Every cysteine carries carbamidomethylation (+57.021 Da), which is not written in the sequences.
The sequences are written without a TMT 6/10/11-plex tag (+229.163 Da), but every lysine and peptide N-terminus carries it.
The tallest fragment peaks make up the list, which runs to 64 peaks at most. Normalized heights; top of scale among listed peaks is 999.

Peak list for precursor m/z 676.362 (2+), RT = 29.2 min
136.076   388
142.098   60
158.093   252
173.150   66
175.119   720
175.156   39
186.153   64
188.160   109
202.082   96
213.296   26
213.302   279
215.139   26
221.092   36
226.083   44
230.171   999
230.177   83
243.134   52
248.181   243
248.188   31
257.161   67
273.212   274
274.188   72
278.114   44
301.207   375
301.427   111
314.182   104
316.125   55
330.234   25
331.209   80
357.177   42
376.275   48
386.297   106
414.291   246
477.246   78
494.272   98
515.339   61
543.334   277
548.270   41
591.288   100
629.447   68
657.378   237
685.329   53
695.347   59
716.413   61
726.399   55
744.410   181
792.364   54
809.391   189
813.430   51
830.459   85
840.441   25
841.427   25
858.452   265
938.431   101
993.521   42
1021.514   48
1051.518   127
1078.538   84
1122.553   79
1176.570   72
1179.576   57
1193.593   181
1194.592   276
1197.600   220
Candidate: ALENSNYGVR
Posterior probability: 0.99
Mods: only the fixed ones
Theoretical neutral mass: 1350.7095 Da
Explained intensity: 73%
Bond coverage: 9 of 9
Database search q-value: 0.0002
Protein's organism: Mus musculus
Observed mass: 1350.709 Da
Ion assignments: {"175.119": "y1", "274.188": "y2", "331.209": "y3", "494.272": "y4", "695.347": "y6", "809.391": "y7", "938.431": "y8", "1051.518": "y9", "301.207": "b1", "414.291": "b2", "543.334": "b3", "657.378": "b4", "744.410": "b5", "858.452": "b6", "1021.514": "b7", "1078.538": "b8", "158.093": "y1-NH3", "257.161": "y2-NH3", "314.182": "y3-NH3", "477.246": "y4-NH3", "591.288": "y5-NH3", "792.364": "y7-NH3", "726.399": "b5-H2O", "840.441": "b6-H2O", "841.427": "b6-NH3", "273.212": "a1", "386.297": "a2", "515.339": "a3", "716.413": "a5", "830.459": "a6", "993.521": "a7", "202.082": "int(NS)", "215.139": "int(LE-CO)", "221.092": "int(YG)", "243.134": "int(LE)", "278.114": "int(NY)", "316.125": "int(NSN)", "357.177": "int(LEN)", "136.076": "imm. Y", "230.171": "cleaved tag"}

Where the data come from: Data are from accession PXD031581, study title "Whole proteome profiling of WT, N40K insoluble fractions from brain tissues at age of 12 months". Organism: Mus musculus. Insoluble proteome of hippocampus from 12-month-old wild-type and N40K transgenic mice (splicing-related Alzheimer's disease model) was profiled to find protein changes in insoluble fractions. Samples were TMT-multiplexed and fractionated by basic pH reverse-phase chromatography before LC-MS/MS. Sample conditions: run type: fraction series; material: hippocampus; time: 12 months of age; extract: RIPA-insoluble fraction (8 M urea, 2% SDS); tmt mix: wild type and N40K transgenic; fraction: 35. Digested with trypsin. The peptide ions were fragmented by HCD; the mass spectrometer was Q Exactive HF.